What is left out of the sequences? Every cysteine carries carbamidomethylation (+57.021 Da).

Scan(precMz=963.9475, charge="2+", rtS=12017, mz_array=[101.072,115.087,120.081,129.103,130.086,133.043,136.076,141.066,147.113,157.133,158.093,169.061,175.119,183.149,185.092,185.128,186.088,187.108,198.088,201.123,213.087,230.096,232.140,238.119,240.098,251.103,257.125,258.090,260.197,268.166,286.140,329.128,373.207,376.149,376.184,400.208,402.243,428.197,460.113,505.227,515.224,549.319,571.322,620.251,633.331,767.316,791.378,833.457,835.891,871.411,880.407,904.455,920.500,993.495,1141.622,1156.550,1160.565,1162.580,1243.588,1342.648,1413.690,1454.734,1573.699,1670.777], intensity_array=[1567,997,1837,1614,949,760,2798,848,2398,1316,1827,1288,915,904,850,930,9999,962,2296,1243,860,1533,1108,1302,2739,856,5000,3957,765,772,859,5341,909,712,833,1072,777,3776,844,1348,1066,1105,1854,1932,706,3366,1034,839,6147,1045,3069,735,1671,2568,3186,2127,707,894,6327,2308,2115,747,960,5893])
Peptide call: NAAPCAVSYLLFDQ[Deamidated]NDK (0.95)
Mods: deamidation on Q14
Precursor mass error: -1.3 ppm
Bonds covered: 13 of 16
Organism: Homo sapiens
Peak labels:
| m/z | ion |
|---|---|
| 147.113 | y1 |
| 376.184 | y3 |
| 505.227 | y4 |
| 620.251 | y5 |
| 767.316 | y6 |
| 880.407 | y7 |
| 993.495 | y8 |
| 1156.550 | y9 |
| 1243.588 | y10 |
| 1342.648 | y11 |
| 1413.690 | y12 |
| 1670.777 | y14 |
| 835.891 | y14^2 |
| 871.411 | y15^2 |
| 186.088 | b2 |
| 257.125 | b3 |
| 129.103 | y1-H2O |
| 130.086 | y1-NH3 |
| 169.061 | b2-NH3 |
| 240.098 | b3-NH3 |
| 158.093 | a2 |
| 187.108 | internal VS |
| 230.096 | internal PC-CO |
| 251.103 | internal SY |
| 258.090 | internal PC |
| 329.128 | internal APC |
| 428.197 | internal PCAV |
| 120.081 | immonium F |
| 133.043 | immonium C(cam) |
| 136.076 | immonium Y |

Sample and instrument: The specimen is from Homo sapiens. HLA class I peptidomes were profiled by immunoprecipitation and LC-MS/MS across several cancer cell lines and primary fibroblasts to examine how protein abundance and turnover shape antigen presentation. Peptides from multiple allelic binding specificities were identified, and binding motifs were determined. Fragmentation used: HCD.